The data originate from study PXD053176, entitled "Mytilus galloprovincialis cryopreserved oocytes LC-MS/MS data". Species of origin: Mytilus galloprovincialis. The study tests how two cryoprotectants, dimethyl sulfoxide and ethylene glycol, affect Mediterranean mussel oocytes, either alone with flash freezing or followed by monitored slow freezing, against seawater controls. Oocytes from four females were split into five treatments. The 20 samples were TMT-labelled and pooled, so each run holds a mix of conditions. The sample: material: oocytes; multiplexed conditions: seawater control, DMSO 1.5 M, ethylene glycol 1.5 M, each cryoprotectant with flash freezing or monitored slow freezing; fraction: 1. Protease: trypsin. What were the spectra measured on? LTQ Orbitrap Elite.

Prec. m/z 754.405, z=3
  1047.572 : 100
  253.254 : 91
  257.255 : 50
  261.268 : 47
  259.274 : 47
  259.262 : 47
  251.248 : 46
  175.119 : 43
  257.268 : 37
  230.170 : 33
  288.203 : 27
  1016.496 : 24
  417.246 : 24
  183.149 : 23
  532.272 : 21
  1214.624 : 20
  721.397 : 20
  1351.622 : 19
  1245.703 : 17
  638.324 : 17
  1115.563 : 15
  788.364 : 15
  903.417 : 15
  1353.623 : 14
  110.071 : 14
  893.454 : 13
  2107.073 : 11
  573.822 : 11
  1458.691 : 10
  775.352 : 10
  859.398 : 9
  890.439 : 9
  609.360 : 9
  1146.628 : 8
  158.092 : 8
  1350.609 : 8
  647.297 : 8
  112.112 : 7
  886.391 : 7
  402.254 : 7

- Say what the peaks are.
  1047.572 b5, 175.119 y1, 230.170 whole tag, 288.203 y2, 1016.496 y8, 417.246 y3, 532.272 y4, 1214.624 y10, 1245.703 b7, 1115.563 y9, 903.417 y7, 573.822 b6^2, 1458.691 y12, 775.352 y6, 1146.628 b6, 158.092 y1-NH3, 647.297 y5, 886.391 y7-NH3, 402.254 b3^2

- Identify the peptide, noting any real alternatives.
  (+229.16)-TK(+229.16)DEDVVIQQDDEIR
Estimated probability: 99%

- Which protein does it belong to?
  DNA-directed RNA polymerase II subunit RPB7 (MGAL_10B001393, A0A8B6DML2), residues 130 to 144.

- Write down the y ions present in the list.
  y1, y2, y3, y4, y5, y6, y7, y8, y9, y10 and y12.

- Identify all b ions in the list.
  b3, b5, b6 and b7.